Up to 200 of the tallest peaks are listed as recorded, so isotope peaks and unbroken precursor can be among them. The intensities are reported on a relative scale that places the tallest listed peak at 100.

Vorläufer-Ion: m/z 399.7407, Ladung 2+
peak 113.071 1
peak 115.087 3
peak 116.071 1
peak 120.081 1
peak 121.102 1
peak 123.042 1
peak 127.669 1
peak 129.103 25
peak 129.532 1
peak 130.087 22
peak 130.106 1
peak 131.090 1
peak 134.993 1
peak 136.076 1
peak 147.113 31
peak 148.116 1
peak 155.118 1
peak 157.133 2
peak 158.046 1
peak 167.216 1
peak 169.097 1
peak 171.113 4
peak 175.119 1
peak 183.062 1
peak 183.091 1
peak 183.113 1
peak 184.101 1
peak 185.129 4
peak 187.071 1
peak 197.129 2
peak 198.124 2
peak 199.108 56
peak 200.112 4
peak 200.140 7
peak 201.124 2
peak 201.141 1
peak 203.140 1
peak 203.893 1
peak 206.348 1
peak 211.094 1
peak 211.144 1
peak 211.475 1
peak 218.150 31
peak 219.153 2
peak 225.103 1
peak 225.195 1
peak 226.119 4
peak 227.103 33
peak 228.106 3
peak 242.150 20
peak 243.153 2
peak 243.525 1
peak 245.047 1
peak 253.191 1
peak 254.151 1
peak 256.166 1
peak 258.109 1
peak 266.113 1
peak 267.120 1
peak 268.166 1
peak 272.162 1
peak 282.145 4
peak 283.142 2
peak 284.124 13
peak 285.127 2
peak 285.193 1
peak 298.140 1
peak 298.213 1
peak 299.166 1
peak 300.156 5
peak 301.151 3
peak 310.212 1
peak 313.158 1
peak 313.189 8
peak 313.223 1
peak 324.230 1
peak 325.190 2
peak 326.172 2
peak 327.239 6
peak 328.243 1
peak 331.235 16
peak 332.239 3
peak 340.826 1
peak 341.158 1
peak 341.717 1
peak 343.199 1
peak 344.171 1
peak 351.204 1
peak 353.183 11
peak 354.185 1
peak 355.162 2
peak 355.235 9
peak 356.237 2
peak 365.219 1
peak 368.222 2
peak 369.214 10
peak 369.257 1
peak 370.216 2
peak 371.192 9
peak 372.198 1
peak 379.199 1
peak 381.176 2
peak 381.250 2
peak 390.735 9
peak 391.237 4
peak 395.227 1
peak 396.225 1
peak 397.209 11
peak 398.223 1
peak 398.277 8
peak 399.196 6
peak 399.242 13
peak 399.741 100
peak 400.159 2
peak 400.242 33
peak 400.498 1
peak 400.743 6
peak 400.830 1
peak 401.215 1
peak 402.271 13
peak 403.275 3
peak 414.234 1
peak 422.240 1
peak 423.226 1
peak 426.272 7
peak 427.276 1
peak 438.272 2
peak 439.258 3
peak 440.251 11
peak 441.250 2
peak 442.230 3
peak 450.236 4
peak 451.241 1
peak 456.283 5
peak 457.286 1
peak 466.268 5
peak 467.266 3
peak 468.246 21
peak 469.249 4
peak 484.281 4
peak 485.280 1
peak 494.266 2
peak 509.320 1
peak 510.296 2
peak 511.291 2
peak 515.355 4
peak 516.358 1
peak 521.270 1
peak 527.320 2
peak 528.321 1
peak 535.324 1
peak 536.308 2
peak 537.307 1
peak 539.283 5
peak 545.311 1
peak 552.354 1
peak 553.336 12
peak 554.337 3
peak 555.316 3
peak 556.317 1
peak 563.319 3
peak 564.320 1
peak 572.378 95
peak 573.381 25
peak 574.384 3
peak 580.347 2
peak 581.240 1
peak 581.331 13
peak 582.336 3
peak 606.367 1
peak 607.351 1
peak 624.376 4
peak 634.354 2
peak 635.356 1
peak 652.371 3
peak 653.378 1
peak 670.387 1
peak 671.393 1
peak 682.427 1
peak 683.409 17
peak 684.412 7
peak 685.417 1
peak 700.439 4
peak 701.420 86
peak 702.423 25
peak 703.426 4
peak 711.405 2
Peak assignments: 129.103 (y1-H2O) | 130.087 (y1-NH3) | 130.106 (y1-H2O isotope) | 131.090 (y1-NH3 isotope) | 147.113 (y1) | 148.116 (y1 isotope) | 157.133 (internal LA-CO) | 171.113 (internal GL) | 185.129 (internal LA) | 187.071 (internal Q[Deamidated]G) | 199.108 (a2) | 200.112 (a2 isotope) | 200.140 (y2-H2O) | 201.124 (y2-NH3) | 201.141 (y2-H2O isotope) | 218.150 (y2) | 219.153 (y2 isotope) | 227.103 (b2) | 228.106 (b2 isotope) | 242.150 (internal GLA) | 243.153 (internal GLA isotope) | 256.166 (internal ALA) | 266.113 (b3-H2O) | 284.124 (b3) | 285.127 (b3 isotope) | 298.213 (internal LAL) | 300.156 (internal Q[Deamidated]GL) | 313.223 (y3-H2O) | 331.235 (y3) | 332.239 (y3 isotope) | 355.235 (internal GLAL) | 356.237 (internal GLAL isotope) | 369.214 (a4) | 370.216 (a4 isotope) | 371.192 (internal Q[Deamidated]GLA) | 372.198 (internal Q[Deamidated]GLA isotope) | 379.199 (b4-H2O) | 390.735 (p-H2O++) | 391.237 (p-H2O++ isotope) | 397.209 (b4) | 399.741 (p++) | 400.242 (p++ isotope) | 400.743 (p++ 2nd isotope) | 402.271 (y4) | 403.275 (y4 isotope) | 440.251 (a5) | 450.236 (b5-H2O) | 451.241 (b5-H2O isotope) | 468.246 (b5) | 469.249 (b5 isotope) | 515.355 (y5) | 516.358 (y5 isotope) | 553.336 (a6) | 554.337 (a6 isotope) | 563.319 (b6-H2O) | 564.320 (b6-H2O isotope) | 572.378 (y6) | 573.381 (y6 isotope) | 574.384 (y6 2nd isotope) | 581.331 (b6) | 582.336 (b6 isotope) | 624.376 (a7) | 634.354 (b7-H2O) | 635.356 (b7-H2O isotope) | 652.371 (b7) | 653.378 (b7 isotope) | 701.420 (y7) | 702.423 (y7 isotope) | 703.426 (y7 2nd isotope)
Likeliest peptide: PQ[Deamidated]GLALAK
Assignment confidence: 99%
Elemental formula: C36H63N9O11
Monoisotopic mass: 797.4647 Da
Error: +2.7 ppm
Share of listed intensity explained: 80%
Bonds covered: 7 of 7
Precursor neutral mass: 797.467 Da
Stretches of unproven order: none

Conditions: Sample species: Homo sapiens. Fragment ions were generated by HCD.